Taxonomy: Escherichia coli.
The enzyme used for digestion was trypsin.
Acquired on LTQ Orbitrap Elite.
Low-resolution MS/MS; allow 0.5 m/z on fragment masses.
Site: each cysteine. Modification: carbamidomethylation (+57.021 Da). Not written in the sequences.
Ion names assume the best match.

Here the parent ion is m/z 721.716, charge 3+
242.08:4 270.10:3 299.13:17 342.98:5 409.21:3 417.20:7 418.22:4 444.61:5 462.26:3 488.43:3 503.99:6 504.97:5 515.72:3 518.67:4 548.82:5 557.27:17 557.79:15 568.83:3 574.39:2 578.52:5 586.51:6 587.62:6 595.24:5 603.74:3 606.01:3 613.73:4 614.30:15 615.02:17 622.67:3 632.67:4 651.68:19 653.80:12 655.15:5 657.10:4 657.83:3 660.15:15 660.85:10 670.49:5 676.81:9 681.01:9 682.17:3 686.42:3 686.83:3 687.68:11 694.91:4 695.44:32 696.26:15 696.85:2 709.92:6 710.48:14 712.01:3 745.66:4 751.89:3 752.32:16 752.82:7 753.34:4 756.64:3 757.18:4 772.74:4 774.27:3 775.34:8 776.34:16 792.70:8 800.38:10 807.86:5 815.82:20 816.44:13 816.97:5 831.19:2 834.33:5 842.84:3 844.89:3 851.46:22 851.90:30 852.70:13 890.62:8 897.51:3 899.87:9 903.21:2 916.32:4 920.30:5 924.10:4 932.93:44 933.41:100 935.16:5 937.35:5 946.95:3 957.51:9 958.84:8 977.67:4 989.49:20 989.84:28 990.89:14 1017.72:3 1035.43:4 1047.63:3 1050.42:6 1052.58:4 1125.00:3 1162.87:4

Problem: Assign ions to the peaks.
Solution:
y8 957.51
y9²⁺ 557.27
y10²⁺ 614.30
y11²⁺ 695.44
y12²⁺ 752.32
y13²⁺ 815.82
y14²⁺ 851.90
y15²⁺ 933.41
y16²⁺ 989.84
y16³⁺ 660.15
b3 299.13
b4 462.26
b8 937.35
b9 1050.42

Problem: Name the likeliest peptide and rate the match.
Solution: ANLYAQLYIRPNEQNLSR
Certainty: firm, 99%